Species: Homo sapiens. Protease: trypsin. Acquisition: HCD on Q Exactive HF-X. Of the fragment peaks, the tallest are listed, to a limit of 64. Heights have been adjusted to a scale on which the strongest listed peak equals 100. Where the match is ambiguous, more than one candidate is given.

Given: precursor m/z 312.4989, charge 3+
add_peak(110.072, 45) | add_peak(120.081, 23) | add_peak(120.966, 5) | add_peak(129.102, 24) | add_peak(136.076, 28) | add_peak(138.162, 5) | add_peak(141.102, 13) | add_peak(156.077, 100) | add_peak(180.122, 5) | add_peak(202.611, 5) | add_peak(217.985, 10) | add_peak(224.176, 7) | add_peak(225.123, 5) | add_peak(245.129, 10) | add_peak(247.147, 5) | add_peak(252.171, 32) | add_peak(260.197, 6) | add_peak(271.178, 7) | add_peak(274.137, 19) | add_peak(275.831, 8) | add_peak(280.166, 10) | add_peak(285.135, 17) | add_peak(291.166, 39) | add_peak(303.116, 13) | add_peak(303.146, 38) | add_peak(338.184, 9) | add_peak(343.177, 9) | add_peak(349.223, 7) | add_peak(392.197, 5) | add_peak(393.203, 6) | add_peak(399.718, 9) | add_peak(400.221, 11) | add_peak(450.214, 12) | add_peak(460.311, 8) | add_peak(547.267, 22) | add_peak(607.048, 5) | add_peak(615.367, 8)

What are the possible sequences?
M[+15.9949]IKPFFH
Estimated confidence: 99%
Not ruled out: none close

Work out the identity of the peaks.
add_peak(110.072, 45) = imm. H | add_peak(120.081, 23) = imm. F | add_peak(120.966, 5) = unassigned | add_peak(129.102, 24) = unassigned | add_peak(136.076, 28) = unassigned | add_peak(138.162, 5) = unassigned | add_peak(141.102, 13) = unassigned | add_peak(156.077, 100) = y1 | add_peak(180.122, 5) = unassigned | add_peak(202.611, 5) = unassigned | add_peak(217.985, 10) = unassigned | add_peak(224.176, 7) = unassigned | add_peak(225.123, 5) = unassigned | add_peak(245.129, 10) = internal-PF | add_peak(247.147, 5) = unassigned | add_peak(252.171, 32) = unassigned | add_peak(260.197, 6) = unassigned | add_peak(271.178, 7) = unassigned | add_peak(274.137, 19) = y4++ | add_peak(275.831, 8) = unassigned | add_peak(280.166, 10) = unassigned | add_peak(285.135, 17) = y2-H2O | add_peak(291.166, 39) = p-CH4SO+++ | add_peak(303.116, 13) = unassigned | add_peak(303.146, 38) = y2 | add_peak(338.184, 9) = y5++ | add_peak(343.177, 9) = unassigned | add_peak(349.223, 7) = unassigned | add_peak(392.197, 5) = internal-PFF | add_peak(393.203, 6) = unassigned | add_peak(399.718, 9) = unassigned | add_peak(400.221, 11) = unassigned | add_peak(450.214, 12) = y3 | add_peak(460.311, 8) = unassigned | add_peak(547.267, 22) = y4 | add_peak(607.048, 5) = unassigned | add_peak(615.367, 8) = unassigned

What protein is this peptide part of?
Thioredoxin (TXN, P10599), residues 37 to 43.

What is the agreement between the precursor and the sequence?
The error is +1.5 ppm relative to the theoretical m/z of 312.4984.

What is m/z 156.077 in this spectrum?
The signal at m/z 156.077 corresponds to y1, namely the last residue (H), charge 1+.